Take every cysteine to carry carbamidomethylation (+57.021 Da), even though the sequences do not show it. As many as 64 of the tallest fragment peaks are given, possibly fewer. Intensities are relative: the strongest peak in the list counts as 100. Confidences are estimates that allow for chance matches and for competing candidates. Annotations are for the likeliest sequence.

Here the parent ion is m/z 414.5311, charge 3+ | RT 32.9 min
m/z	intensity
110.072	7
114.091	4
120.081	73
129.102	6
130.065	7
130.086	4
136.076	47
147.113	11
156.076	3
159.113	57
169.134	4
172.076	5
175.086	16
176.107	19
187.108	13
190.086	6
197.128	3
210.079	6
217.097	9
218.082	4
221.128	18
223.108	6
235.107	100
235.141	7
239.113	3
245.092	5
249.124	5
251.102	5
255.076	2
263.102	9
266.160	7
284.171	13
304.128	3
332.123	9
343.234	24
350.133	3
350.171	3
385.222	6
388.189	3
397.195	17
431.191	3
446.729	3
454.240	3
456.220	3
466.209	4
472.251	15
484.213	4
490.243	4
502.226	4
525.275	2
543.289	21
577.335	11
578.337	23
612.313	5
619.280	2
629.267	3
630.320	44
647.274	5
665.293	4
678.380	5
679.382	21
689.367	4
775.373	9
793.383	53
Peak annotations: 110.072 = immonium H, 120.081 = immonium F, 129.102 = y1-H2O, 130.086 = y1-NH3, 136.076 = immonium Y, 147.113 = y1, 159.113 = SV-CO internal, 187.108 = SV internal, 223.108 = YS-CO internal, 235.107 = a2, 239.113 = TH internal, 245.092 = b2-H2O, 251.102 = YS internal, 263.102 = b2, 266.160 = y2-H2O, 284.171 = y2, 332.123 = b3-H2O, 350.133 = b3, 350.171 = SVY internal, 385.222 = y3, 388.189 = y7-H2O++, 397.195 = y7++, 431.191 = b4-H2O, 446.729 = y8++, 454.240 = y4-H2O, 472.251 = y4, 490.243 = y9++, 525.275 = y5-H2O, 543.289 = y5, 612.313 = y6-H2O, 630.320 = y6, 775.373 = y7-H2O, 793.383 = y7
Hits: {"DFSVYSASTHK": "near certain"}
Mods: none | Formula: C55H80N14O19 | Calculated mass: 1240.5724 Da | Precursor mass error: -0.8 ppm | Matched intensity: 70% | Protein: Hypoxia-inducible factor 1-alpha inhibitor (HIF1AN, Q9NWT6) | Neutral mass: 1240.571 Da | Order not fixed by the main ion series: D1-F2

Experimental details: The sample was obtained from Homo sapiens. Fragmentation was done with HCD.